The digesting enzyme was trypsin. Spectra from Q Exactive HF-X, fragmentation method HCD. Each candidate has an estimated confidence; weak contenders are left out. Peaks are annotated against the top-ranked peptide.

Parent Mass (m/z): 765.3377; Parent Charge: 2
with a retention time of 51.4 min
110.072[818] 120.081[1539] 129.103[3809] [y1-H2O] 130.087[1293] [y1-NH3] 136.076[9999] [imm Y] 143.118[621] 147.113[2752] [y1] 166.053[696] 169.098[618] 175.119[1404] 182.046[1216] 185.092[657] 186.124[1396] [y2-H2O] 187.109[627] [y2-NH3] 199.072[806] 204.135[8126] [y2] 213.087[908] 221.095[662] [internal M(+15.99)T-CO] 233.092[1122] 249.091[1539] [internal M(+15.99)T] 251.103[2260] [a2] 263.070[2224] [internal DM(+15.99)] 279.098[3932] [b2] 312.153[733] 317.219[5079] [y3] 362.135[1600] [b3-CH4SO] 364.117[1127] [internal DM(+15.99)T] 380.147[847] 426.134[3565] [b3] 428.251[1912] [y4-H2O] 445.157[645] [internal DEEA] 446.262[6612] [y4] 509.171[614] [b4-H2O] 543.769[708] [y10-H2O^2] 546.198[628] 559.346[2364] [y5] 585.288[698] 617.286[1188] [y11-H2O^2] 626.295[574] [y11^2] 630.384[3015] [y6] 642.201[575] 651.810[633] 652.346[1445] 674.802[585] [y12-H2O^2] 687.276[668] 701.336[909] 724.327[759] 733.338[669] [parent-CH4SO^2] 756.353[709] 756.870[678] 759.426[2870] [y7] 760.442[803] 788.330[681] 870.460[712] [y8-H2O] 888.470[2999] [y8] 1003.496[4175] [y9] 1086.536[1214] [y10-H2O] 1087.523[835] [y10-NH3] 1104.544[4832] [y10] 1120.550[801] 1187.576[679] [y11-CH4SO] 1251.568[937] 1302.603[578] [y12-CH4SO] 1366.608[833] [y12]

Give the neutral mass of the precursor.
1528.661 Da, from (m/z − 1.00728) × 2.

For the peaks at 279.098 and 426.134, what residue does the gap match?
That is a gap of 147.036, so it matches methionine (M) with oxidation (residue mass 147.035).

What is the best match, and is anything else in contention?
YDM(+15.99)TDEEAIELGK (prob. 0.99)